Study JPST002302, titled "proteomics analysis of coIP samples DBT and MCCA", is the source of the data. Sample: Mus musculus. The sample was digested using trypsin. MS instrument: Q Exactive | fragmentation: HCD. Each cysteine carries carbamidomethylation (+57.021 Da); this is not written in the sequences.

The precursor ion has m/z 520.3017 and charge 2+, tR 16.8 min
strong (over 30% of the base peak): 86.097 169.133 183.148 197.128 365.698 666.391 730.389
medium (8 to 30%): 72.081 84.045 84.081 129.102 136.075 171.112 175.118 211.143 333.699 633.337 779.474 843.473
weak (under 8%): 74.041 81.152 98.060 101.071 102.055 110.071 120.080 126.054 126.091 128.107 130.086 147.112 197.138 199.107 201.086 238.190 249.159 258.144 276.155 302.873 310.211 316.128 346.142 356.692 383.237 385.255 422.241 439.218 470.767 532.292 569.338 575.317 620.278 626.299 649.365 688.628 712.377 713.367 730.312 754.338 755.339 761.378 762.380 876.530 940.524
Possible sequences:
#1 VPIPTM[+15.9949]PIR (0.99)
Modifications: oxidation on M6 | Elemental formula: C47H82N12O12S | Monoisotopic mass: 1038.5896 Da | Matched intensity: 79% | Bonds covered: 7 of 8 | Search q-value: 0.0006 | Measured neutral mass: 1038.589 Da | Residues whose order the peaks leave open: P7-I8
Annotation:
175.118,y1
385.255,y3
532.292,y4
633.337,y5
730.389,y6
365.698,y6²⁺
843.473,y7
422.241,y7²⁺
940.524,y8
470.767,y8²⁺
197.128,b2
310.211,b3
569.338,y5-CH4SO
666.391,y6-CH4SO
712.377,y6-H2O
713.367,y6-NH3
333.699,y6-CH4SO²⁺
356.692,y6-H2O²⁺
779.474,y7-CH4SO
876.530,y8-CH4SO
169.133,a2
171.112,internal-PT-CO
183.148,internal-PI-CO
199.107,internal-PT
211.143,internal-PI
346.142,internal-PTM[+15.9949]
72.081,imm. V
86.097,imm. L/I